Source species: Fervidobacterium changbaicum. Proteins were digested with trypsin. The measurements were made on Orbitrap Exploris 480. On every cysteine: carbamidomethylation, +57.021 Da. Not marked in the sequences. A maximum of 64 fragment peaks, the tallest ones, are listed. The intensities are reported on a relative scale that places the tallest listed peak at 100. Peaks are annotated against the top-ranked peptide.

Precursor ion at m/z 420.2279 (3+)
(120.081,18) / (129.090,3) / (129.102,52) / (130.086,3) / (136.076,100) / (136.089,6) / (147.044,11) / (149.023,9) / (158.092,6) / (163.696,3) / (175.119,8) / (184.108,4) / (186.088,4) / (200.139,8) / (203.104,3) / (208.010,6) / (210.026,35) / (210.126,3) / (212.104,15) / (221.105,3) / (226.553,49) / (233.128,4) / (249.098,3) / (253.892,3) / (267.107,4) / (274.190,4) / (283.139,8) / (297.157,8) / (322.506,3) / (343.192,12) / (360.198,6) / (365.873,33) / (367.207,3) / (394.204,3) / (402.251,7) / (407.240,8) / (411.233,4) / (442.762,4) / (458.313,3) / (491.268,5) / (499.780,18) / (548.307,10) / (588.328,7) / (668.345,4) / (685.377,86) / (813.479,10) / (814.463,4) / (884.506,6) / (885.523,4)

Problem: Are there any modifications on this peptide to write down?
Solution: Negative.

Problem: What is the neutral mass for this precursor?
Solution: (m/z − 1.00728) × 3 = 1257.662 Da.

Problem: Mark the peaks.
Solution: imm Y at 136.076 | y(1)-NH3+ at 158.092 | y(1)+ at 175.119 | internal PN-CO at 184.108 | internal NA at 186.088 | internal AK at 200.139 | internal PN at 212.104 | a(2)+ at 233.128 | y(2)+ at 274.190 | internal PNA at 283.139 | y(5)++ at 343.192 | y(9)+++ at 365.873 | y(3)+ at 402.251 | y(6)++ at 407.240 | internal PNAK at 411.233 | y(7)++ at 442.762 | y(8)-NH3++ at 491.268 | y(8)++ at 499.780 | y(9)++ at 548.307 | y(4)+ at 588.328 | y(5)-NH3+ at 668.345 | y(5)+ at 685.377 | y(6)+ at 813.479 | y(7)+ at 884.506

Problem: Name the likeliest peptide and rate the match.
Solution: YPNAKPWQVR (0.99)